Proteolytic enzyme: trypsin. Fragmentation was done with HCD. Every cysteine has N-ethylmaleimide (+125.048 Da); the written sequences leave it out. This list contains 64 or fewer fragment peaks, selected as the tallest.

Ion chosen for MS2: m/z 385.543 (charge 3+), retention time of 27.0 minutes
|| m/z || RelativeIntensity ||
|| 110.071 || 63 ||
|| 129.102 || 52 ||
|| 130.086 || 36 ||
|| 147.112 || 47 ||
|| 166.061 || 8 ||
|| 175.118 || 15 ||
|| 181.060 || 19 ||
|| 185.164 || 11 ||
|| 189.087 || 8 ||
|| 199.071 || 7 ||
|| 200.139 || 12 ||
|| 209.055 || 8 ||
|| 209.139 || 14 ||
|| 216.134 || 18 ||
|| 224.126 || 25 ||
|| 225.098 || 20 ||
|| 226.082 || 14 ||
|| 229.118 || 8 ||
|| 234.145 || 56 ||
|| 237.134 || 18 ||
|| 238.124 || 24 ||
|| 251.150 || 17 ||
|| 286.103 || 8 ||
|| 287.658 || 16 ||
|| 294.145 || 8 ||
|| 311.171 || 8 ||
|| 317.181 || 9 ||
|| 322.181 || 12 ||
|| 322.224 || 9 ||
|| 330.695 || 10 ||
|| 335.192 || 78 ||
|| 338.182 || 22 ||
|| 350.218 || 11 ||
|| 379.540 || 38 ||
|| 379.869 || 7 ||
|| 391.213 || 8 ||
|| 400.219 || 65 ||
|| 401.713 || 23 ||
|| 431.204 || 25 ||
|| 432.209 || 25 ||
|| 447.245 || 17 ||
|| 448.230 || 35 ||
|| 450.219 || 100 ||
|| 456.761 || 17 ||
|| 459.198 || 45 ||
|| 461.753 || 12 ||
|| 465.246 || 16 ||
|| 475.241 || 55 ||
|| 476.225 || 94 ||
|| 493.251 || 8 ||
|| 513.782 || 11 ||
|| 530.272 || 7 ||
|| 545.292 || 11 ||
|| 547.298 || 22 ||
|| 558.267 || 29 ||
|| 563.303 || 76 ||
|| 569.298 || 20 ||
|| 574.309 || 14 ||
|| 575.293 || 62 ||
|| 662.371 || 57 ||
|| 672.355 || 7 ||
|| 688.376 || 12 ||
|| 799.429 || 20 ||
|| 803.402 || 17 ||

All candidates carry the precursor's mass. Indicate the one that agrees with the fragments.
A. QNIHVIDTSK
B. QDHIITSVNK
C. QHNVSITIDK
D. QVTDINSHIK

QNIHVIDTSK, listed as A.

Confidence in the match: firm
What each peak is: y1 +K at 147.112, y2 +S at 234.145, y3 +T at 335.192, y4 +D at 450.219, y5 +I at 563.303, y6 +V at 662.371, y7 +H at 799.429, y7²⁺ at 400.219, y8²⁺ +I at 456.761, y9²⁺ +N at 513.782, b4 at 493.251, y1-H2O at 129.102, y1-NH3 at 130.086, y2-H2O at 216.134, y3-H2O at 317.181, y4-H2O at 432.209, y5-H2O at 545.292, y7-H2O²⁺ at 391.213, b2-H2O at 225.098, b2-NH3 at 226.082, b3-H2O at 338.182, b4-H2O at 475.241, b4-NH3 at 476.225, b4-H2O²⁺ at 238.124, b5-H2O at 574.309, b5-NH3 at 575.293, b5-H2O²⁺ at 287.658, b6-NH3 at 688.376, b7-NH3 at 803.402, b7-H2O²⁺ at 401.713, parent-H2O³⁺ at 379.540, parent-NH3³⁺ at 379.869, int. TS at 189.087, int. HV-CO at 209.139, int. ID at 229.118, int. HV at 237.134, int. IH at 251.150, int. IHV at 350.218, int. HVID at 465.246, imm(H) at 110.071